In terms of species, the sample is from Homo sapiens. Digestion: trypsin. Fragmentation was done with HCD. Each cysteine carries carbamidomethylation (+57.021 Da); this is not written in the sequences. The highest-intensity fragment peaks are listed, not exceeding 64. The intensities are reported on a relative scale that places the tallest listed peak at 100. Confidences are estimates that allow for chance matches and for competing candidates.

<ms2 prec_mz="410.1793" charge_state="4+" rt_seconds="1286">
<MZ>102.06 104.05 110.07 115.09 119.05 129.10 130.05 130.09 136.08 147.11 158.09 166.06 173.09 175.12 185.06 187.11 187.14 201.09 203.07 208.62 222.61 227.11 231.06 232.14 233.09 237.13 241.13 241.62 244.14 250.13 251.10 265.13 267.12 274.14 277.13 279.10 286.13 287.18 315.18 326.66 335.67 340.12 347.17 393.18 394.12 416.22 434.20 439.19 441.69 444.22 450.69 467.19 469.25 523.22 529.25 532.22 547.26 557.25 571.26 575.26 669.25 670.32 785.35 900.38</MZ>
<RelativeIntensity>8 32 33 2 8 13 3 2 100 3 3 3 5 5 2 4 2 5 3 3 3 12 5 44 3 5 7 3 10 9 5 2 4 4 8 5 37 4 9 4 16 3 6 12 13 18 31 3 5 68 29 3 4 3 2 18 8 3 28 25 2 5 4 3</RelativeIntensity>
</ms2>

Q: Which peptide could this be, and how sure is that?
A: {"SRAEMYDDVHSDGR": "99%"}

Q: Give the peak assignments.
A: [(175.12, "y1"), (232.14, "y2"), (347.17, "y3"), (434.20, "y4"), (571.26, "y5"), (286.13, "y5++"), (670.32, "y6"), (335.67, "y6++"), (785.35, "y7"), (393.18, "y7++"), (900.38, "y8"), (450.69, "y8++"), (532.22, "y9++"), (244.14, "b2"), (315.18, "b3"), (158.09, "b3++"), (444.22, "b4"), (222.61, "b4++"), (575.26, "b5"), (277.13, "y5-H2O++"), (326.66, "y6-H2O++"), (441.69, "y8-H2O++"), (523.22, "y9-H2O++"), (227.11, "b2-NH3"), (557.25, "b5-H2O"), (287.18, "a3"), (416.22, "a4"), (547.26, "a5"), (173.09, "internal-AE-CO"), (185.06, "internal-SD-H2O"), (201.09, "internal-AE"), (203.07, "internal-SD"), (231.06, "internal-DD"), (237.13, "internal-VH"), (251.10, "internal-YD-CO"), (279.10, "internal-YD"), (340.12, "internal-HSD"), (394.12, "internal-YDD"), (439.19, "internal-DVHS"), (467.19, "internal-DDVH"), (102.06, "imm(E)"), (104.05, "imm(M)"), (110.07, "imm(H)"), (136.08, "imm(Y)")]

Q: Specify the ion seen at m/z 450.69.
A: m/z 450.69 is y8++: the last 8 residues (DDVHSDGR), charge 2+.

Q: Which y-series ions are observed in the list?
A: y1, y2, y3, y4, y5, y6, y7, y8 and y9.

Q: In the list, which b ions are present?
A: b2, b3, b4 and b5.